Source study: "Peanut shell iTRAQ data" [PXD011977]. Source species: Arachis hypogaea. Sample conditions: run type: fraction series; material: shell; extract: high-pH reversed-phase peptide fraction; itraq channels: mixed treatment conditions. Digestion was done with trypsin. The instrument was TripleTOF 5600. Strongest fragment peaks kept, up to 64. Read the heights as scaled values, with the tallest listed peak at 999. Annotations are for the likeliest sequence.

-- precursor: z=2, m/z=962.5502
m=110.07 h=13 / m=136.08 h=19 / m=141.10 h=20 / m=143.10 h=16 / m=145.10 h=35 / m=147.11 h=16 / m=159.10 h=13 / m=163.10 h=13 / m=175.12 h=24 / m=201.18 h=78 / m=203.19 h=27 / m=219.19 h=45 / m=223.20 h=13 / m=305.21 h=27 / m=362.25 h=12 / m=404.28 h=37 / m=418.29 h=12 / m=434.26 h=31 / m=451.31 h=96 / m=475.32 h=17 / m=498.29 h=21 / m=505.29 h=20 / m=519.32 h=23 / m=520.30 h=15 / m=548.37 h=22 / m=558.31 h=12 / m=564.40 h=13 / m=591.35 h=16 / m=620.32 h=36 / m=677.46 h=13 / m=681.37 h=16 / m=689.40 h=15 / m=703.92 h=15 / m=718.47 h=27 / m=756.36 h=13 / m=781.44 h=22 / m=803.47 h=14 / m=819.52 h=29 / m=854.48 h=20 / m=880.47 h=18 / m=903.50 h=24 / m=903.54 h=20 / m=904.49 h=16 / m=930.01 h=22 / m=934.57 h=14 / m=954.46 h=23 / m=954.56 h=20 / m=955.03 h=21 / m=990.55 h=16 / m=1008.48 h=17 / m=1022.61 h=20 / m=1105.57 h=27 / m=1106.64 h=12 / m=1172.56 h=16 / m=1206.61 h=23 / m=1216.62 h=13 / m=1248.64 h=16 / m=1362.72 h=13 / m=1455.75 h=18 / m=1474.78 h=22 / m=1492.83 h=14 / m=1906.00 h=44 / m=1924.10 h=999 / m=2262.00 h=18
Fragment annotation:
y_1: 451.31
y_2: 564.40
y_4: 718.47
y_5: 819.52
y_6: 934.57
b_1: 434.26
b_2: 505.29
b_3: 620.32
b_7: 990.55
b_8: 1105.57
b_9: 1206.61
b_12-H2O: 1455.75
Sequence: (+304.21)-EADLSAVDTPGIK(+304.21), 90%
PTMs: an iTRAQ 8-plex tag on the N-terminus and an iTRAQ 8-plex tag on K13; Precursor error: +4.4 ppm; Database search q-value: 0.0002